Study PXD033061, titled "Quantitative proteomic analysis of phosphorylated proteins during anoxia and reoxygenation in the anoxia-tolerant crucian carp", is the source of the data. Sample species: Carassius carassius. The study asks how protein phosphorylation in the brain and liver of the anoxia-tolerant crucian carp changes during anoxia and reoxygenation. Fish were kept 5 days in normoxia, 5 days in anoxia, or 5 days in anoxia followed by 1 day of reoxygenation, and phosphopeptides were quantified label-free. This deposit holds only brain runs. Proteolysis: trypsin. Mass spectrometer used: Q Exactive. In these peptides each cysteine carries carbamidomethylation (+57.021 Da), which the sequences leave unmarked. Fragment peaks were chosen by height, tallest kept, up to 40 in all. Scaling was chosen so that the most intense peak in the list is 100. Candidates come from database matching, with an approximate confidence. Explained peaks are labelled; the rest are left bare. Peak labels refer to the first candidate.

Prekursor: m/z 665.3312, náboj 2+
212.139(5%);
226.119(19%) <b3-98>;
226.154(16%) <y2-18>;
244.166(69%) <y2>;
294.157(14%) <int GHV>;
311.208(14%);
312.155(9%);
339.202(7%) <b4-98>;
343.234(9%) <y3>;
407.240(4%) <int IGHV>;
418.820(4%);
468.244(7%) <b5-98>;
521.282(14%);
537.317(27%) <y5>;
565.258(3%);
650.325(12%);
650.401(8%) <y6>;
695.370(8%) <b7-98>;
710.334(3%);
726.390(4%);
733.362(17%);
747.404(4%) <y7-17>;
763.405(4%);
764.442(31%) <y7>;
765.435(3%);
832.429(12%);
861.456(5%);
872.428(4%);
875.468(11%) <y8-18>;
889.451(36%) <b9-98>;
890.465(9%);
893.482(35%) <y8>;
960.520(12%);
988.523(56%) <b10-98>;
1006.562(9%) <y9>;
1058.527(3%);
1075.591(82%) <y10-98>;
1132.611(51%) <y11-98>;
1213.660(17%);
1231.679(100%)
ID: VGS(+79.97)LENIGHVPK [99%]
Mods: phosphorylation on S3 | Monoisotopic mass: 1328.6490 Da | Error: -0.8 ppm | Matched intensity: 66% | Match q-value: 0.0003